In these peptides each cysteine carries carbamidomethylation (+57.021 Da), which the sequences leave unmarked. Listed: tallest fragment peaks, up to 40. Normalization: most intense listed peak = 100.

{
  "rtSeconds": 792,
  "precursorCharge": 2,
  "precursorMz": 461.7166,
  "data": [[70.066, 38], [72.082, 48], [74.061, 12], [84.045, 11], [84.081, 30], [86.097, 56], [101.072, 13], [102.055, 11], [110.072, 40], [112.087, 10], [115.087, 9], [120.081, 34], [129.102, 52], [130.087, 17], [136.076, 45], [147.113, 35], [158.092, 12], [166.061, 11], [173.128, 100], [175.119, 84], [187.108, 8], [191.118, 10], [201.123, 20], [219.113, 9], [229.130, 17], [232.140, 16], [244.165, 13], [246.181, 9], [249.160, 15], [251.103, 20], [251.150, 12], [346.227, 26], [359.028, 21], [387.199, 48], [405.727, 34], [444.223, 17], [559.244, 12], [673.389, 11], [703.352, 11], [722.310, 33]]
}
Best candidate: TVYGDPDR, 0.99
Formula: C39H59N11O15
Monoisotopic mass: 921.4192 Da
Precursor mass error: -0.6 ppm
Backbone bonds with an ion: 4 of 7
Organism: Myxococcus xanthus
Order not shown by the fragments: T1-V2, G4-D5, P6-D7
Fragment ions: [(175.119, "y1"), (387.199, "y3"), (559.244, "y5"), (722.310, "y6"), (201.123, "b2"), (158.092, "y1-NH3"), (74.061, "a1"), (173.128, "a2"), (70.066, "imm. P"), (72.082, "imm. V"), (112.087, "imm. R-NH3"), (136.076, "imm. Y")]

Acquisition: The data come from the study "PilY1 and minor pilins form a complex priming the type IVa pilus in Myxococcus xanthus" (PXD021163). Organism: Myxococcus xanthus DK 1622. Sample conditions: strain: DK1622 derivative. The protein sample was treated with trypsin for digestion. Spectra from Q Exactive.